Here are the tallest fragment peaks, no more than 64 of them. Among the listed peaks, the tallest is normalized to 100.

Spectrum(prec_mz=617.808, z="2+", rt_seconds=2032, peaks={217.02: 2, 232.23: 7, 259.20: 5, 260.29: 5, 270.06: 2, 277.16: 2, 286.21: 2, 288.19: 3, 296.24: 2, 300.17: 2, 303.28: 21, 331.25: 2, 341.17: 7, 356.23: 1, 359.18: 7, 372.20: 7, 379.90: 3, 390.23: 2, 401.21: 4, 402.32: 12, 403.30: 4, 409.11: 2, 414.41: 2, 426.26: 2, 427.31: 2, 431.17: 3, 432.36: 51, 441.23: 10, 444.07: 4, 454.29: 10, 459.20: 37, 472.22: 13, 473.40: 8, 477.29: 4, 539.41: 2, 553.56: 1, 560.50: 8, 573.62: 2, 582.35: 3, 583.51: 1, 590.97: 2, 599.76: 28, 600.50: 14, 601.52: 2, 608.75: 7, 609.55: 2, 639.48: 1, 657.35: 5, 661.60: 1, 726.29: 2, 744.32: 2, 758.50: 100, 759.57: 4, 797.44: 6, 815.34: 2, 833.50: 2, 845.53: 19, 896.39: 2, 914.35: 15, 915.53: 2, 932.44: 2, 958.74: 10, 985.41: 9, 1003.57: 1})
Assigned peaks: 232.23 [y2 +GR] | 303.28 [y3 +A] | 402.32 [y4 +V] | 473.40 [y5 +A] | 560.50 [y6 +S] | 331.25 [y7^2+ +T] | 758.50 [y8 +P] | 379.90 [y8^2+] | 845.53 [y9 +S] | 958.74 [y10 +L] | 277.16 [b2 +EM[Oxidation]] | 477.29 [b4 +LS] | 833.50 [b8] | 1003.57 [b10 +VA] | 259.20 [b2-18] | 372.20 [b3-18] | 459.20 [b4-18] | 657.35 [b6-18] | 744.32 [b7-18] | 985.41 [b10-18] | 403.30 [y4 13C] | 759.57 [y8 13C]
Peptide candidates: {"EM[Oxidation]LSPTSAVAGR": 0.99}
Molecular formula: C50H87N15O19S; Calculated mass: 1233.6023 Da; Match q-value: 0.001; Neutral mass: 1233.601 Da; Order not shown by the fragments: E1-M2, G11-R12

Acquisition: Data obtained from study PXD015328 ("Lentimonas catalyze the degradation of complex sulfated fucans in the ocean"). Sample details: organism: Lentimonas sp; material: cells; extract: soluble proteins, in-gel tryptic digest. The digest was prepared with trypsin. Precursors were fragmented using CID; instrument: LTQ Orbitrap. Fragments were measured at unit resolution, so match them within 0.5 m/z.